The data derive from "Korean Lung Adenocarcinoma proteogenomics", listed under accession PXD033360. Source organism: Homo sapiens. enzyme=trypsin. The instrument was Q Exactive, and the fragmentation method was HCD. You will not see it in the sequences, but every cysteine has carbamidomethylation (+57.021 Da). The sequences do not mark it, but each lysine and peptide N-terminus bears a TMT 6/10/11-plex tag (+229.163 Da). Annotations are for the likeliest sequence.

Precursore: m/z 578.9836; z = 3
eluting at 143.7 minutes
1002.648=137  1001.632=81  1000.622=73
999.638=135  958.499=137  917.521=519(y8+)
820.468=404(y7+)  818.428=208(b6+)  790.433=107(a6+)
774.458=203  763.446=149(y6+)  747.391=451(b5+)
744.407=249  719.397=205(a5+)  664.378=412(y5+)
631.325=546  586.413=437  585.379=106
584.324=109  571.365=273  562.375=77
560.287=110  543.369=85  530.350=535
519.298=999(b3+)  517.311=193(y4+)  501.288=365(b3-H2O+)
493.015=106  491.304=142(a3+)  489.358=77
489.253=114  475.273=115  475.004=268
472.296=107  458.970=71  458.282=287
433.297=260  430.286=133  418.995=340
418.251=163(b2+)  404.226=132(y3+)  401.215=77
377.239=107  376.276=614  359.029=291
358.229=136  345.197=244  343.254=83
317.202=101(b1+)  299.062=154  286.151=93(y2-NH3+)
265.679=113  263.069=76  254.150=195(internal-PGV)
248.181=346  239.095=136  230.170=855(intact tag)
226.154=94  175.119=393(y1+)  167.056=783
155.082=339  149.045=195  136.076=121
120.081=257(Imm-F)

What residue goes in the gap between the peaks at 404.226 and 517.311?
The separation is 113.085, consistent with leucine or isoleucine (L/I) at residue mass 113.084.

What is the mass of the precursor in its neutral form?
Using (m/z − 1.00728) × 3, the mass is 1733.929 Da.

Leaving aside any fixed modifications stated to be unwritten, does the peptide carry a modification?
No reportable modification.

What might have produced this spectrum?
STTPMAPGVFLTQR (0.99)